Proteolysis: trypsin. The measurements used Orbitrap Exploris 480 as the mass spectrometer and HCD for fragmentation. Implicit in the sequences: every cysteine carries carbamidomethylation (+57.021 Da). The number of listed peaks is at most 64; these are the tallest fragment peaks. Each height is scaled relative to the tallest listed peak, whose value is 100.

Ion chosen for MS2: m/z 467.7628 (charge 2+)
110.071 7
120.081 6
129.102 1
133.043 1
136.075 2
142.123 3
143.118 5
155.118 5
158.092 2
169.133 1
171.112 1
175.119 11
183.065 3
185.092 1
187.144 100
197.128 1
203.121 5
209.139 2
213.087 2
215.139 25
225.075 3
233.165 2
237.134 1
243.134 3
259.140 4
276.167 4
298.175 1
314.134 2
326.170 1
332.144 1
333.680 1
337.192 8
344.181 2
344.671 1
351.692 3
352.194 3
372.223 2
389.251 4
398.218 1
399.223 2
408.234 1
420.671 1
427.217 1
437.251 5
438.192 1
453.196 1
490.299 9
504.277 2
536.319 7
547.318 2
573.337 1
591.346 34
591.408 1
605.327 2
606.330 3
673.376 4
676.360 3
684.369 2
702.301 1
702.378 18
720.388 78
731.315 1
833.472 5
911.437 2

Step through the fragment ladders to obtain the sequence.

Precursor record: m/z 467.7628 | charge 2+ | neutral mass 933.511 Da.

Reading from the C-terminal end, the y series starts at water plus a proton (19.018):
y1 175.119: +156.101 = R
y2 276.167: +101.048 = T
y3 389.251: +113.084 = L/I
y4 490.299: +101.048 = T
y5 591.346: +101.047 = T
y6 720.388: +129.042 = E
y7 833.472: +113.084 = L/I
Between the last y ion and the whole peptide (MH+): 101.05 = T

The b ions, taken from the N-terminus, build up from a proton (1.007):
b2 215.139: +214.132 = a gap, perhaps L/I + T
b3 344.181: +129.042 = E

The matching peptide is TLETTLTR; 933.513 Da is its calculated mass. The masses do not tell L from I, so that choice is not read from the ladders.

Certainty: high
Labelled peaks:
  187.144 a2
  720.388 y6
  591.346 y5
  215.139 b2
  702.378 y6-H2O
  175.119 y1
  490.299 y4
  833.472 y7
  276.167 y2
  389.251 y3
  259.140 y2-NH3
  351.692 y6-H2O²⁺
  243.134 internal LE
  372.223 y3-NH3
  158.092 y1-NH3
  344.181 b3
  314.134 internal ETT-H2O
  326.170 b3-H2O
  332.144 internal ETT
  573.337 y5-H2O
  197.128 b2-H2O
  408.234 y7-H2O²⁺
  427.217 b4-H2O